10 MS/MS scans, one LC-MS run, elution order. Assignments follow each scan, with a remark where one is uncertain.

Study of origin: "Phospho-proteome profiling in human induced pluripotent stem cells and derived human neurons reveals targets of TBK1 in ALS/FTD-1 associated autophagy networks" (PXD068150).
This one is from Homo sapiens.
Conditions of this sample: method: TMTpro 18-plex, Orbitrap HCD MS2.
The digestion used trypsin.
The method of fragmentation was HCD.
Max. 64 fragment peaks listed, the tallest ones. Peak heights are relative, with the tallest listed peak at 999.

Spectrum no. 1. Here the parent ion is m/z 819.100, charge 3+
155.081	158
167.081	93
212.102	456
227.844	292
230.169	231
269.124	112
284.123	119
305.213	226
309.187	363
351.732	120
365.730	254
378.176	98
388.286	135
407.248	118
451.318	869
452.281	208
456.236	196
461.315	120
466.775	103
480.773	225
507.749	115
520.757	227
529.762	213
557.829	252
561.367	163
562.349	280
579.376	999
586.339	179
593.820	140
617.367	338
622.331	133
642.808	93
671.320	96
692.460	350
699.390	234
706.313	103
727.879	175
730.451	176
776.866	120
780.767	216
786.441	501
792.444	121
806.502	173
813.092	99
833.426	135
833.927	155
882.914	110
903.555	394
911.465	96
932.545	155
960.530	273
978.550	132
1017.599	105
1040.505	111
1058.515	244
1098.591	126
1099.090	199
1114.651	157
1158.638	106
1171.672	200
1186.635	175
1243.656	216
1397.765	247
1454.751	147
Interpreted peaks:
y1	451.318
y2	579.376
y3	692.460
y4	806.502
y5	903.555
y5 2+	452.281
y7	1017.599
y8	1114.651
y8 2+	557.829
y9	1171.672
y9 2+	586.339
y11	1397.765
y11 2+	699.390
b1	461.315
b6	1058.515
b6 2+	529.762
b8 2+	642.808
b9 2+	671.320
b12 2+	776.866
y2-H2O	561.367
y2-NH3	562.349
b3-H3PO4	617.367
b3-H3PO4 2+	309.187
b4-H3PO4	730.451
b4-H3PO4 2+	365.730
b5-H2O	911.465
b5-H2O 2+	456.236
b6-H2O	1040.505
b6-H3PO4 2+	480.773
b6-H2O 2+	520.757
b8-H3PO4	1186.635
b8-H3PO4 2+	593.820
b9-H3PO4	1243.656
b9-H3PO4 2+	622.331
b12-H3PO4	1454.751
b12-H3PO4 2+	727.879
b14-H3PO4 2+	833.426
p-H3PO4 3+	786.441
p-H2O 3+	813.092
internal-GP	155.081
internal-PN	212.102
internal-GPN	269.124
internal-PEG	284.123
cleaved tag	305.213
b14-H3PO4 2+ 13C	833.927
Sequences that fit:
- [TMTpro]-RSS[Phospho]ITEPEGPGGPNIQK[TMTpro] - more likely than not
- [TMTpro]-RS[Phospho]SITEPEGPGGPNIQK[TMTpro] - less likely
These differ only in where the modification sits.

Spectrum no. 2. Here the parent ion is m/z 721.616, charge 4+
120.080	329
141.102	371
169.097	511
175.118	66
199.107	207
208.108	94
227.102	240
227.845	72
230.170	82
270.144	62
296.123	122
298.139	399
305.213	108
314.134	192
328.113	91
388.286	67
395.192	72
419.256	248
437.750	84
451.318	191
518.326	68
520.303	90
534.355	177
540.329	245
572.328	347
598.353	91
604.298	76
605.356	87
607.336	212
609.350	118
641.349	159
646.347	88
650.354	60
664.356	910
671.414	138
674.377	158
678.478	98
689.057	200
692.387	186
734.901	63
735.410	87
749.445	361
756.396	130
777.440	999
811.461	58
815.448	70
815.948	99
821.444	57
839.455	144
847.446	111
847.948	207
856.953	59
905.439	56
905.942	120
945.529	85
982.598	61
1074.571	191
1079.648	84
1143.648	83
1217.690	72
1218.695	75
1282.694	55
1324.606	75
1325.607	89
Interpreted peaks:
y1	451.318
y2	598.353
y3	735.410
y7	1143.648
y7 2+	572.328
y13 2+	905.439
b1	419.256
b2	520.303
b3	607.336
b4	664.356
b5	777.440
b7	945.529
b8	1074.571
y2-CH4SO	534.355
y3-CH4SO	671.414
y6-CH4SO	982.598
y7-CH4SO	1079.648
y7-CH4SO 2+	540.329
y9-H3PO4 2+	650.354
b4-H2O	646.347
a5	749.445
internal-PES-H2O	296.123
internal-PAE	298.139
internal-PES	314.134
internal-PAEP	395.192
cleaved tag	305.213
y13 2+ 13C	905.942
Sequences that fit:
- [TMTpro]-NTSGLPAEPESVSS[Phospho]PPTLHM[Oxidation]K[TMTpro] - more likely than not
- [TMTpro]-NTSGLPAEPESVS[Phospho]SPPTLHM[Oxidation]K[TMTpro] - less likely
These differ only in where the modification sits.

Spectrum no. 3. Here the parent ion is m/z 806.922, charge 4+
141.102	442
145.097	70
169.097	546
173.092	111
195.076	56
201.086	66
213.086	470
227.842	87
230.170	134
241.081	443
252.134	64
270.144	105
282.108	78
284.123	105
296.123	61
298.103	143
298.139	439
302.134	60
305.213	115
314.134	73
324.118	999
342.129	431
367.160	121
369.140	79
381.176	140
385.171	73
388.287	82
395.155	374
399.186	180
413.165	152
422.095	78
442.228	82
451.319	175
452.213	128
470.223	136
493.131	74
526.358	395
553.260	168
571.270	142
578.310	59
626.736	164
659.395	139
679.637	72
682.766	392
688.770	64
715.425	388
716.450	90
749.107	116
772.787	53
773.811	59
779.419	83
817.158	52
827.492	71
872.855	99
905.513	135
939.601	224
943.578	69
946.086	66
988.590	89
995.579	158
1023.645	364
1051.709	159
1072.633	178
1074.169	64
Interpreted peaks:
y1	451.319
y4	1051.709
y4 2+	526.358
y9 2+	988.590
y9 3+	659.395
y11 2+	1072.633
y11 3+	715.425
y12 3+	749.107
y13 3+	772.787
y17 3+	905.513
y9-H3PO4 2+	939.601
y11-H3PO4 2+	1023.645
y12-H3PO4 2+	1074.169
b2-H3PO4	241.081
b3-H3PO4	342.129
b3-H2O	422.095
b4-H3PO4	413.165
b4-H2O	493.131
internal-TAP-H2O	252.134
internal-TAP	270.144
internal-ETA-H2O	284.123
internal-PAE	298.139
internal-ETA	302.134
internal-ETAP	399.186
internal-PAETA	470.223
internal-PAETAT	571.270
cleaved tag	305.213
Sequences that fit:
- [Acetyl]-S[Phospho]ETAPAETATPAPVEK[TMTpro]S[Phospho]PAK[TMTpro]K[TMTpro] - highly likely

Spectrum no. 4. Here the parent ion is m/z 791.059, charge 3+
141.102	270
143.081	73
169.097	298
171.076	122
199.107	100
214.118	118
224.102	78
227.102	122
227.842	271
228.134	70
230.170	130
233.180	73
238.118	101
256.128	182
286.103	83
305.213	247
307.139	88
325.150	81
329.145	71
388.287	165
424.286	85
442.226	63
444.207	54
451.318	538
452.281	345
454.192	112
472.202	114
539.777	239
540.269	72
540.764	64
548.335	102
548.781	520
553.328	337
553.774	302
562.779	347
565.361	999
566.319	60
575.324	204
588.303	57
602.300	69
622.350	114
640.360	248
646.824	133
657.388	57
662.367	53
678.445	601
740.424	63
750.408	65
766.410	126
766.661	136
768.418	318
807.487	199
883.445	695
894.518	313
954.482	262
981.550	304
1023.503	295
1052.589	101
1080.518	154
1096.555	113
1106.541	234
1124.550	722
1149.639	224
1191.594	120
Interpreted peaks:
y1	451.318
y2	565.361
y3	678.445
y4	807.487
y5	894.518
y6	981.550
y7	1052.589
y8	1149.639
y8 2+	575.324
b1	452.281
b2	553.328
b3	640.360
b4	768.418
b5	883.445
b6	954.482
y2-NH3	548.335
y8-H2O 2+	566.319
b3-H2O	622.350
b4-H2O	750.408
b7-H3PO4	1023.503
b8-H3PO4	1124.550
a1	424.286
a4	740.424
internal-PA-CO	141.102
internal-PA	169.097
internal-TP	199.107
internal-LN	228.134
internal-PAS-H2O	238.118
internal-PAS	256.128
internal-SELN	444.207
internal-PASSE	472.202
cleaved tag	305.213
Sequences that fit:
- [TMTpro]-FTSQDAS[Phospho]TPASSELNK[TMTpro] - more likely than not
- [TMTpro]-FTSQDAST[Phospho]PASSELNK[TMTpro] - less likely
These differ only in where the modification sits.

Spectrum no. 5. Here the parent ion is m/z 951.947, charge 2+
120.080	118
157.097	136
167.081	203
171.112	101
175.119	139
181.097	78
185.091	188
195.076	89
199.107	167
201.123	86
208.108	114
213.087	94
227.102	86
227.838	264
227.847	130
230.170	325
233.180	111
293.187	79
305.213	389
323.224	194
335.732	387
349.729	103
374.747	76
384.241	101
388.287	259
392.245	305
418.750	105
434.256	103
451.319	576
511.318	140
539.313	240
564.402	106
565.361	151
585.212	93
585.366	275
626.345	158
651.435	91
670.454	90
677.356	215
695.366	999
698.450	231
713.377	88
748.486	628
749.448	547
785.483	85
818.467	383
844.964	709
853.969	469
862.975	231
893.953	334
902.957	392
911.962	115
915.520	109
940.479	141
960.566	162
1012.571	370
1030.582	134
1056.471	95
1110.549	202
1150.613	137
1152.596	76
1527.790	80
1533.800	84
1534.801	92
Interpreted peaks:
y1	451.319
y2	565.361
y4	749.448
y7	1110.549
b1	392.245
b2	539.313
b3	626.345
y5-H3PO4	818.467
y6-H3PO4	915.520
y7-H3PO4	1012.571
b4-H3PO4	695.366
b7-H3PO4	1056.471
a2	511.318
p-H3PO4 2+	902.957
imm(F)	120.080
cleaved tag	305.213
Sequences that fit:
- [TMTpro]-SFSS[Phospho]PPS[Phospho]PSNK[TMTpro] - almost certain

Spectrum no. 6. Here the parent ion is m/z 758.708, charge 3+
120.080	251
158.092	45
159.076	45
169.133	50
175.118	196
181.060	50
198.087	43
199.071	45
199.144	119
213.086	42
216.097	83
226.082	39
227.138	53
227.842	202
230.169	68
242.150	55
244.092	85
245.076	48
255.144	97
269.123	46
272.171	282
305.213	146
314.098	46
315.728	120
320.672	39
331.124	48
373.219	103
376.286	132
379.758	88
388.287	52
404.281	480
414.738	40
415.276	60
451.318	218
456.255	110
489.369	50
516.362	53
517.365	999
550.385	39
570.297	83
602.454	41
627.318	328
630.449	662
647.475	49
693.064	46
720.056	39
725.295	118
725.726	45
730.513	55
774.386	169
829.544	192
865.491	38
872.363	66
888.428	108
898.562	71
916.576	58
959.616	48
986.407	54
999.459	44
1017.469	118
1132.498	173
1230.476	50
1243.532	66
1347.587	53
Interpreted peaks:
y1	175.118
y2	272.171
y3	373.219
y6	725.295
y7	872.363
y8	986.407
y10	1230.476
b1	404.281
b2	517.365
b3	630.449
b5	829.544
b6	916.576
y1-NH3	158.092
y2-NH3	255.144
y4-H3PO4	456.255
y5-H3PO4	570.297
y6-H3PO4	627.318
y7-H3PO4	774.386
y8-H3PO4	888.428
y9-H3PO4	1017.469
y10-H3PO4	1132.498
y12-H3PO4	1347.587
b6-H2O	898.562
a1	376.286
a2	489.369
a3	602.454
internal-AS	159.076
internal-SQ-H2O	198.087
internal-SQ	216.097
internal-LQ	242.150
internal-QD	244.092
internal-DE	245.076
internal-SQD	331.124
imm(F)	120.080
cleaved tag	305.213
Sequences that fit:
- [TMTpro]-VLLQASQDENFGNT[Phospho]TPR - more likely than not
- [TMTpro]-VLLQASQDENFGNTT[Phospho]PR - less likely
These differ only in where the modification sits.

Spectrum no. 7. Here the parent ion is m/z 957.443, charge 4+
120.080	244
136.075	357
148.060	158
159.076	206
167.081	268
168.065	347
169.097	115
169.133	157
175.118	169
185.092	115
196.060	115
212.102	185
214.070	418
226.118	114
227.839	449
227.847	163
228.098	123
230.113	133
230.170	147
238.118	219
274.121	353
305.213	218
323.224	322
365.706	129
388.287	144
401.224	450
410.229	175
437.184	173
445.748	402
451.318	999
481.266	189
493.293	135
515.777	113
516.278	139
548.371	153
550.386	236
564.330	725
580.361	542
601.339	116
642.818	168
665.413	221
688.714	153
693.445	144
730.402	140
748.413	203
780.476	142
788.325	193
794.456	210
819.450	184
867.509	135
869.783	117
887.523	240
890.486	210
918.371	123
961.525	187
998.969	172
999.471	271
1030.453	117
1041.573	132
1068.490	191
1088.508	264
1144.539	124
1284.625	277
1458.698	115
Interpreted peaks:
y1	175.118
y6	788.325
y8	1030.453
b2	493.293
b3	564.330
b5	748.413
b6	819.450
b7	890.486
b8	961.525
b5-H2O	730.402
cleaved tag	305.213
Sequences that fit:
- [TMTpro]-STAPSAAAS[Phospho]ASASAAASSPAGGGAEALELLEHC[Carbamidomethyl]GVC[Carbamidomethyl]R - about even
- [TMTpro]-STAPSAAASASASAAASS[Phospho]PAGGGAEALELLEHC[Carbamidomethyl]GVC[Carbamidomethyl]R - less likely
- [TMTpro]-STAPSAAASAS[Phospho]ASAAASSPAGGGAEALELLEHC[Carbamidomethyl]GVC[Carbamidomethyl]R - less likely
- [TMTpro]-STAPSAAASASAS[Phospho]AAASSPAGGGAEALELLEHC[Carbamidomethyl]GVC[Carbamidomethyl]R - less likely
These differ only in where the modification sits.

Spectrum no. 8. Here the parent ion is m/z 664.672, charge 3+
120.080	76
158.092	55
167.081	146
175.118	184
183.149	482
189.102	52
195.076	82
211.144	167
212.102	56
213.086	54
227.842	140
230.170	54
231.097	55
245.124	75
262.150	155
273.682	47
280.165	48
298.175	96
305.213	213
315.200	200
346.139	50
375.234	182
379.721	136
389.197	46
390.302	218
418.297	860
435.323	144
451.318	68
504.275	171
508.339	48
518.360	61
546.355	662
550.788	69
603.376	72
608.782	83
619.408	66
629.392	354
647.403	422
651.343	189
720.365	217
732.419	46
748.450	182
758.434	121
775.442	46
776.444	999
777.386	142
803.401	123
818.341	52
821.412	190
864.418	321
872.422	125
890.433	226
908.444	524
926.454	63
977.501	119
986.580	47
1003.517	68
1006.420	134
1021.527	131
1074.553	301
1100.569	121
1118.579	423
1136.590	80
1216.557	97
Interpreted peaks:
y1	175.118
y2	262.150
y3	375.234
y4	504.275
y5	651.343
y6	818.341
y8	1006.420
y10	1216.557
y10 2+	608.782
b1	418.297
b2	546.355
b3	647.403
b4	776.444
b6	986.580
y1-NH3	158.092
y2-NH3	245.124
y6-H3PO4	720.365
y7-H3PO4	821.412
y8-H3PO4	908.444
y9-H3PO4	1021.527
y10-H3PO4	1118.579
b3-H2O	629.392
b4-H2O	758.434
a1	390.302
a2	518.360
a3	619.408
a4	748.450
internal-PL-CO	183.149
internal-PL	211.144
internal-TE-H2O	213.086
internal-TE	231.097
internal-PLS-H2O	280.165
internal-PLS	298.175
imm(F)	120.080
cleaved tag	305.213
Sequences that fit:
- [TMTpro]-LQTEPLSTS[Phospho]FEISR - almost certain

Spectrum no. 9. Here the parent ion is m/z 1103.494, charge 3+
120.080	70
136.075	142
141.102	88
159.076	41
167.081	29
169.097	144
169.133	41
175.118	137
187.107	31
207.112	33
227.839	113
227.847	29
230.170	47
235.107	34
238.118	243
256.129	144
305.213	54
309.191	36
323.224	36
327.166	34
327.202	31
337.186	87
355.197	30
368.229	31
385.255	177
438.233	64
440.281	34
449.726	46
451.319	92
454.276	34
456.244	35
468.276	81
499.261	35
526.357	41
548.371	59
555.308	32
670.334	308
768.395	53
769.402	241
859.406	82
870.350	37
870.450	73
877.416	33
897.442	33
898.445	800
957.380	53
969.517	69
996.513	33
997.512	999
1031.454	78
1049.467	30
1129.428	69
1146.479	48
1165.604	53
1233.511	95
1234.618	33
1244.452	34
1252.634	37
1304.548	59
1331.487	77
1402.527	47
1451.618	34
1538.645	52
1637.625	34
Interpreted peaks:
y1	175.118
y3	385.255
y7	870.350
y8	957.380
y10	1129.428
y11	1244.452
y12	1331.487
y13	1402.527
b1	468.276
b2	555.308
b3	670.334
b4	769.402
b5	898.445
b6	997.512
b8	1165.604
b9	1252.634
y3-NH3	368.229
y4-H3PO4	454.276
y8-H3PO4	859.406
y10-H3PO4	1031.454
y11-H3PO4	1146.479
y12-H3PO4	1233.511
y13-H3PO4	1304.548
y14-H3PO4	1451.618
y15-H3PO4	1538.645
b9-H2O	1234.618
a1	440.281
a5	870.450
a6	969.517
internal-PA-CO	141.102
internal-AS	159.076
internal-PA	169.097
internal-SV	187.107
internal-SF-CO	207.112
internal-SF	235.107
internal-PAS-H2O	238.118
internal-PAS	256.129
internal-VPAS	355.197
internal-PASVT	456.244
imm(F)	120.080
imm(Y)	136.075
cleaved tag	305.213
Sequences that fit:
- [TMTpro]-YSDVEVPASVTGYSFASDGDSGTC[Carbamidomethyl]S[Phospho]PLR - highly likely

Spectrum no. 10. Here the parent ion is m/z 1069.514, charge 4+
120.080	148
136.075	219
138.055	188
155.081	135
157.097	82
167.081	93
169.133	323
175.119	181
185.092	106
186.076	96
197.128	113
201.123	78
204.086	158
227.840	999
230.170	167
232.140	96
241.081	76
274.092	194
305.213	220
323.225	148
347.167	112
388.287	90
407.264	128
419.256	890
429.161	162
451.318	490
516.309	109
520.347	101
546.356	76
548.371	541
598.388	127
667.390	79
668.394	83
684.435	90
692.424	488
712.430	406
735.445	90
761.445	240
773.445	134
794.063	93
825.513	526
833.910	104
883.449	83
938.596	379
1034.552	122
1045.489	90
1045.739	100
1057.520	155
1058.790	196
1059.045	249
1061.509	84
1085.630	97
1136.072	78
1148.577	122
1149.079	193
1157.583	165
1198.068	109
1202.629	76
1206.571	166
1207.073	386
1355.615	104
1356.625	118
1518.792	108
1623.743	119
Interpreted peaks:
y1	451.318
y4	692.424
y7	1057.520
y20 2+	1206.571
b1	419.256
b2	516.309
b4	712.430
b5	825.513
b6	938.596
b7	1085.630
y5-H3PO4	761.445
y20-H3PO4 2+	1157.583
a4	684.435
internal-PPVL	407.264
internal-PSED	429.161
internal-PPVLI	520.347
imm(F)	120.080
cleaved tag	305.213
y20 2+ 13C	1207.073
Sequences that fit:
- [TMTpro]-NPPVLIM[Oxidation]NDS[Phospho]EGPVPSEDFSGAVLSHQPTS[Phospho]PGSK[TMTpro] - highly likely